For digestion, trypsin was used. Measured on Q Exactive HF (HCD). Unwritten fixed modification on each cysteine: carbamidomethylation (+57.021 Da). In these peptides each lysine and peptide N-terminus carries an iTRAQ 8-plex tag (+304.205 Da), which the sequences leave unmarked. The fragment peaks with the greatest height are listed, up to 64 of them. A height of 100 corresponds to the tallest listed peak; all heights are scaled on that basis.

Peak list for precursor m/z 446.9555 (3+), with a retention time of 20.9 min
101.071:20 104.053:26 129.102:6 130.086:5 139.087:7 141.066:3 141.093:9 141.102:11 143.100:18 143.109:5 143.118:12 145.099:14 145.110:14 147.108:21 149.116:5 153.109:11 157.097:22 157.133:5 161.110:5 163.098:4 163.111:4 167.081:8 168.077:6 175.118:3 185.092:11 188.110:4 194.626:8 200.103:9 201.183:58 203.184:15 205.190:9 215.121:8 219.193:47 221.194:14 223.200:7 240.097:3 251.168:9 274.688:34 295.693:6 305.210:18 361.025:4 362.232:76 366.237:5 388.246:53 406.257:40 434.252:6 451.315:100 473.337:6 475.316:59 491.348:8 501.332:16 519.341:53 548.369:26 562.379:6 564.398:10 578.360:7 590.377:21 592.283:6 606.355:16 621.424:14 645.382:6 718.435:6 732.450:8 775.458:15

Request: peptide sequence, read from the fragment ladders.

The precursor ion (m/z 446.9555, charge 3+) has a neutral mass of 1337.845 Da.

y series | from C-terminus | start H2O + H+ (19.018):
y1 451.315: +432.297 = K(+304.21)
y2 564.398: +113.083 = L/I
y3 621.424: +57.026 = G
From the final y ion to the whole peptide (MH+): 717.43 = a gap that this step does not resolve

b series read N-terminus first; origin at a proton (1.007):
b1 406.257: +405.250 = T with the terminal +304.21
b2 519.341: +113.084 = L/I
b3 590.377: +71.036 = A
b4 718.435: +128.058 = Q
b5 775.458: +57.023 = G
From: last b ion; to: whole peptide (MH+ - H2O); difference: 545.38 = a gap, perhaps K(+304.21) + L/I

The sequence assigned to this spectrum is TLAQGLK, and its computed mass is 1337.849 Da. The masses do not tell L from I, so that choice is not read from the ladders.

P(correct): 99%
Ion assignments: [(451.315, "y1"), (564.398, "y2"), (621.424, "y3"), (406.257, "b1"), (519.341, "b2"), (590.377, "b3"), (718.435, "b4"), (775.458, "b5"), (732.450, "y4-NH3"), (501.332, "b2-H2O"), (491.348, "a2"), (562.379, "a3"), (101.071, "Q immonium"), (305.210, "tag ion")]